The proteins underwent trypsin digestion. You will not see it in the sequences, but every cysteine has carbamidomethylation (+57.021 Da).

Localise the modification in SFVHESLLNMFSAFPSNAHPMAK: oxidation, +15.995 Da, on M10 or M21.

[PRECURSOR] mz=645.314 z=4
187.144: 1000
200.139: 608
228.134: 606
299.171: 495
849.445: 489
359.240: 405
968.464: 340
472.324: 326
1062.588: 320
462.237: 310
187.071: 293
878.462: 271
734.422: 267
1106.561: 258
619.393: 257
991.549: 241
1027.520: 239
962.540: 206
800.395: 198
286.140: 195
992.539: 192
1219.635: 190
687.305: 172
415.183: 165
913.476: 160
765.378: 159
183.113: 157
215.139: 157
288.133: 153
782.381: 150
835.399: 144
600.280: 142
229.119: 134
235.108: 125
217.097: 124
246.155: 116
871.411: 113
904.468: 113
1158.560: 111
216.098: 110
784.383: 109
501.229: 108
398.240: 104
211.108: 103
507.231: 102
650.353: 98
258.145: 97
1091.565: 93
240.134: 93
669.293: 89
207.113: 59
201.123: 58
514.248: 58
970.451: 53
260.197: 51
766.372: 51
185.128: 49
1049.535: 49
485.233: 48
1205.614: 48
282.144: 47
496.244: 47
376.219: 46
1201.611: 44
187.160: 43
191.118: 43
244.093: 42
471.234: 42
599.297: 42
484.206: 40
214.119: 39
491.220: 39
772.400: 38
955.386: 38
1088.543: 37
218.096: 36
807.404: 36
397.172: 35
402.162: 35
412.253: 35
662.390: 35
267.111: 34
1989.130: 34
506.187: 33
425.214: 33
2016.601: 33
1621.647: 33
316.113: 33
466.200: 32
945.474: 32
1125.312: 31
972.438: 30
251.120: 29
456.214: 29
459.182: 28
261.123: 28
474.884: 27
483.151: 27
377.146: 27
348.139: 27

Looking at y4 at 462.237, y8 at 871.411 and y9 at 968.464, the match is with M21, not with M10. M21 is the site: SFVHESLLNMFSAFPSNAHPM[+15.9949]AK.

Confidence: very high
Assignments: 462.237 -> y4, 599.297 -> y5, 784.383 -> y7, 871.411 -> y8, 968.464 -> y9, 235.108 -> b2, 471.234 -> b4, 600.280 -> b5, 687.305 -> b6, 800.395 -> b7, 913.476 -> b8, 1027.520 -> b9, 1158.560 -> b10, 200.139 -> y2-H2O, 201.123 -> y2-NH3, 398.240 -> y4-CH4SO, 904.468 -> y9-CH4SO, 217.097 -> b2-H2O, 669.293 -> b6-H2O, 782.381 -> b7-H2O, 207.113 -> a2, 772.400 -> a7